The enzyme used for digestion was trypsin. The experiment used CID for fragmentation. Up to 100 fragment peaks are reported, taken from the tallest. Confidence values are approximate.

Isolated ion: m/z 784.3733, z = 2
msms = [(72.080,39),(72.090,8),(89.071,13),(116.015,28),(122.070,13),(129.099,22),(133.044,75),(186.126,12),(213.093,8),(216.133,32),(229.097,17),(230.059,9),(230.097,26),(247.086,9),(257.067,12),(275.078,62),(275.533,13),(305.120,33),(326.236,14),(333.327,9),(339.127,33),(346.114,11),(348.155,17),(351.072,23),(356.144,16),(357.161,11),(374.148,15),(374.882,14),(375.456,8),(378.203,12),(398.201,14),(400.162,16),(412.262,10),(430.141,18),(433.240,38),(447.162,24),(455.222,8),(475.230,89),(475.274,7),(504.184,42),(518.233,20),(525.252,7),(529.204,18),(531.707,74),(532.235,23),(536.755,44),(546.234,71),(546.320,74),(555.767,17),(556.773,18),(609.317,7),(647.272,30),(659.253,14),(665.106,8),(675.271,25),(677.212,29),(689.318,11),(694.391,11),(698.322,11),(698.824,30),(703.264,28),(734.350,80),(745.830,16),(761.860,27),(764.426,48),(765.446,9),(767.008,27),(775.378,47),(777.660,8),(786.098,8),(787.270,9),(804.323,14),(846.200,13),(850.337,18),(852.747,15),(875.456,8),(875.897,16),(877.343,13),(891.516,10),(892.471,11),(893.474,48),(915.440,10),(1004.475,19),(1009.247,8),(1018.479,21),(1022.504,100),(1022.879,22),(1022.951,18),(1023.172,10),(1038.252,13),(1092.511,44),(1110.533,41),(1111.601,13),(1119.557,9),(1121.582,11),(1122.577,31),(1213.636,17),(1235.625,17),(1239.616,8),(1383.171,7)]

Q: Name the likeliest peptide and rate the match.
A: TAC[Carbamidomethyl]NVEEAFINTAK (confident, 99%)

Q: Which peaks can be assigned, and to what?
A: 72.08 [imm. V], 133.04 [imm. C(cam)], 346.11 [internal AC[Carbamidomethyl]N], 348.16 [internal EAF], 374.15 [internal C[Carbamidomethyl]NV], 430.14 [b4-17], 433.24 [y4], 447.16 [b4], 518.23 [a5], 529.20 [b5-17], 546.23 [b5], 546.32 [y5], 609.32 [y11-18^2+], 675.27 [b6], 689.32 [y12-18^2+], 698.32 [y12^2+], 764.43 [y7], 775.38 [precursor-18^2+], 804.32 [b7], 875.46 [y8-18], 893.47 [y8], 1022.50 [y9], 1121.58 [y10], 1235.63 [y11]